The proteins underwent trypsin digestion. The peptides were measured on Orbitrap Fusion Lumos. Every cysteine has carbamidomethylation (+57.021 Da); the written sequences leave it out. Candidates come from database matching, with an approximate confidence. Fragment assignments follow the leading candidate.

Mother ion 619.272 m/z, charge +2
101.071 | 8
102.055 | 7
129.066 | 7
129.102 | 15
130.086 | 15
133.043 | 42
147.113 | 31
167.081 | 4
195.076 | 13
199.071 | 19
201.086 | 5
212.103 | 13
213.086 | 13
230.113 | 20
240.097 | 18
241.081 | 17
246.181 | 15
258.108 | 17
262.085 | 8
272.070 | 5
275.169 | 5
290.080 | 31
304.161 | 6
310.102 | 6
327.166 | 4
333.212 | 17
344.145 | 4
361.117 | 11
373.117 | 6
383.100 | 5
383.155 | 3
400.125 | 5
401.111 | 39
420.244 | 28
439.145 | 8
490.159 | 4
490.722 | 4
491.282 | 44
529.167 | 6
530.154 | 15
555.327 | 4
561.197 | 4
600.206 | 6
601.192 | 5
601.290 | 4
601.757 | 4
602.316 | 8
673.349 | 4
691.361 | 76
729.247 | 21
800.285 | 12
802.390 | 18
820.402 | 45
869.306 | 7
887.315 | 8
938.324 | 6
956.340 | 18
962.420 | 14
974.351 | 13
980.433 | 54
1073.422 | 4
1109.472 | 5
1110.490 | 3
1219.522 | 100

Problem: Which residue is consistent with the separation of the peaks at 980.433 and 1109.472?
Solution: Peak-to-peak difference 129.039; matches glutamate (E), residue mass 129.043.

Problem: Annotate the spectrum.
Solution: {"y1 +K": 147.113, "y2 +V": 246.181, "y3 +S": 333.212, "y4 +S": 420.244, "y5 +A": 491.282, "y7 +AE": 691.361, "y8 +E": 820.402, "y9 +C": 980.433, "y9²⁺": 490.722, "y10 +E": 1109.472, "b2 +QE": 258.108, "y1-H2O": 129.102, "y1-NH3": 130.086, "y6-H2O": 602.316, "y7-H2O": 673.349, "y8-H2O": 802.390, "y9-H2O": 962.420, "b2-H2O": 240.097, "b2-NH3": 241.081, "b3-H2O": 400.125, "b3-NH3": 401.111, "b4-H2O": 529.167, "b4-NH3": 530.154, "b5-H2O": 600.206, "b5-NH3": 601.192, "b6-H2O": 729.247, "b7-H2O": 800.285, "b8-H2O": 887.315, "b9-H2O": 974.351, "b10-H2O": 1073.422, "a1": 101.071, "a2": 230.113, "internal EA": 201.086, "internal EC-CO": 262.085, "internal EC-H2O": 272.070, "internal EC": 290.080, "internal CEA": 361.117, "internal ECEA": 490.159, "imm. E": 102.055, "imm. C(cam)": 133.043}

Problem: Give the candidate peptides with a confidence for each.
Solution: QECEAEASSVK, confident, 99%

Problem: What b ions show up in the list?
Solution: b2.

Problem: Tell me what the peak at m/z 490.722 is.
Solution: The ion observed at m/z 490.722 is y9²⁺. It represents the last 9 residues (CEAEASSVK), charge 2+.